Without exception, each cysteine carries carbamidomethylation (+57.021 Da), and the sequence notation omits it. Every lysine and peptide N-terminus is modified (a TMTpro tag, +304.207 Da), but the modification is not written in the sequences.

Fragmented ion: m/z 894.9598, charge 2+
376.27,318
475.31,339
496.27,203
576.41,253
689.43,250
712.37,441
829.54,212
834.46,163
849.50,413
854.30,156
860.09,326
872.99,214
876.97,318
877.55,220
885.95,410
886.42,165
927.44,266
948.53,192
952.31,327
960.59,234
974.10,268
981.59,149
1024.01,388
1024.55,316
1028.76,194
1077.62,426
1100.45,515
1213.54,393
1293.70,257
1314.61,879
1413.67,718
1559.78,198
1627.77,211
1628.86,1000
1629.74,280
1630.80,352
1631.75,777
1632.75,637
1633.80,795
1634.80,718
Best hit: AVTLCVESEFSSR [high, 99%]
Mods: only the fixed ones
Protein's organism: Streptomyces formicae
Residues the ladder does not order: S8-E9, F10-R13
Peak identities:
- b1, 376.27
- b2, 475.31
- y4, 496.27
- b3, 576.41
- b4, 689.43
- y6, 712.37
- b5, 849.50
- precursor-H2O^2, 885.95
- b6, 948.53
- b7, 1077.62
- y9, 1100.45
- y10, 1213.54
- b9, 1293.70
- y11, 1314.61
- y12, 1413.67

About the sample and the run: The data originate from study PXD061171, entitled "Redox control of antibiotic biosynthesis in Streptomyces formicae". The sample derives from Streptomyces formicae. The sample: material: whole-cell biomass; medium: SFM agar; time: 5 days growth. The sample was digested using trypsin. MS/MS on Orbitrap Eclipse, fragmentation by CID. The fragment scans are low resolution (about ±0.5 m/z).